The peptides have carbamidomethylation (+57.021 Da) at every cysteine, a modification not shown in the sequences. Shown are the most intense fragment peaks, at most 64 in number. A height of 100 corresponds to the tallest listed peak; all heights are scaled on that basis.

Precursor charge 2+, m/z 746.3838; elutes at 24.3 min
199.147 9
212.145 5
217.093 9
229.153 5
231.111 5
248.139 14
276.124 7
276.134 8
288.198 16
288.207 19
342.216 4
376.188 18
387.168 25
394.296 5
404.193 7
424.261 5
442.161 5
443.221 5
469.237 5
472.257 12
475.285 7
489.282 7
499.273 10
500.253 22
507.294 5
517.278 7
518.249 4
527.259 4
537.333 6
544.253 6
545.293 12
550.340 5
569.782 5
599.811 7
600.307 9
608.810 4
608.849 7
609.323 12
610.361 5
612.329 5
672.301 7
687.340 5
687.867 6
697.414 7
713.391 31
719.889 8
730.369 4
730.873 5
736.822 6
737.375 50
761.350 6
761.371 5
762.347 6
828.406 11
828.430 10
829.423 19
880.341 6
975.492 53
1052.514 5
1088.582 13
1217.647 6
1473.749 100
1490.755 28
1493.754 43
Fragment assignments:
mz,ion
248.139,a2
276.134,b2
288.207,y2
376.188,int IFD
387.168,b3-NH3
404.193,b3
442.161,int DYY
489.282,a4
499.273,b4-H2O
500.253,b4-NH3
517.278,b4
550.340,y4
599.811,y9-H2O++
600.307,y9-NH3++
608.810,y9++
713.391,y5
737.375,prec-H2O++
761.371,b6-H2O
762.347,b6-NH3
828.430,y6
975.492,y7
1088.582,y8
Likeliest peptide: QFQIFDYYVLR (99%)
Modifications: none
Elemental formula: C73H102N16O18
Intensity explained: 43%
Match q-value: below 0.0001
From protein: RNA polymerase, sigma-24 subunit, ECF subfamily (Amuc_1517, B2ULF1)
Protein positions: 173-183
Taxon: Akkermansia muciniphila

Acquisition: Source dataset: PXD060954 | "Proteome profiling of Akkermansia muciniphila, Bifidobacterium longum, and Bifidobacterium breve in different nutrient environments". The analysed material came from Akkermansia muciniphila ATCC BAA-835. Experimental condition: strain: ATCC BAA-835; treatment: monoculture; medium: BHI base medium; material: cell pellet; time: 24 h. Enzyme: trypsin. Instrument | timsTOF Pro.